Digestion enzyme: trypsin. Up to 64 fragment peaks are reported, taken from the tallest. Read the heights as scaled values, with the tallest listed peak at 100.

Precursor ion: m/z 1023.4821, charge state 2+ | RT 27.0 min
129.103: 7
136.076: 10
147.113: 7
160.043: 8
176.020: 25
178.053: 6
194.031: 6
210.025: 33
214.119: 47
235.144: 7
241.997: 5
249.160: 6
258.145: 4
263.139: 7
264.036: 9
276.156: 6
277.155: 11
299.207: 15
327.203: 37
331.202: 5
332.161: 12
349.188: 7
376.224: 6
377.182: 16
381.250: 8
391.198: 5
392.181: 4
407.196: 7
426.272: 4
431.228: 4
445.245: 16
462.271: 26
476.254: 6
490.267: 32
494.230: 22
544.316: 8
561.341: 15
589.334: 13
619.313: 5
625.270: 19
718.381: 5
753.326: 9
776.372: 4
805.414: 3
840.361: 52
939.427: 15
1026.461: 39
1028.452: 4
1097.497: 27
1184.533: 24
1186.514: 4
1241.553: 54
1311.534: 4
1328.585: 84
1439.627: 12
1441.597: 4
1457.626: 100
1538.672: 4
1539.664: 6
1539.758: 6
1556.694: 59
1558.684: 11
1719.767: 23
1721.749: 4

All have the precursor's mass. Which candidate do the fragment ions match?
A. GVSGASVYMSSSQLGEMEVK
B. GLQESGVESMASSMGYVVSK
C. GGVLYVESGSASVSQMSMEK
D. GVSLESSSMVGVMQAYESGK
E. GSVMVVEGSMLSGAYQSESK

Result: C, GGVLYVESGSASVSQMSMEK. Counting the matched b and y ions gives 5 for A, 1 for B, 22 for C, 1 for D and 1 for E.

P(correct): 99%
Assignments: 129.103 is y1-H2O | 136.076 is Imm-Y | 147.113 is y1 | 214.119 is b3 | 235.144 is internal YV-CO | 249.160 is internal LY-CO | 258.145 is y2-H2O | 263.139 is internal YV | 276.156 is y2 | 277.155 is internal LY | 299.207 is a4 | 327.203 is b4 | 376.224 is internal VLY | 392.181 is internal YVE | 407.196 is y3 | 462.271 is a5 | 490.267 is b5 | 494.230 is y4 | 561.341 is a6 | 589.334 is b6 | 625.270 is y5 | 718.381 is b7 | 753.326 is y6 | 805.414 is b8 | 840.361 is y7 | 939.427 is y8 | 1026.461 is y9 | 1097.497 is y10 | 1184.533 is y11 | 1241.553 is y12 | 1328.585 is y13 | 1439.627 is y14-H2O | 1457.626 is y14 | 1538.672 is y15-H2O | 1539.664 is y15-NH3 | 1556.694 is y15 | 1719.767 is y16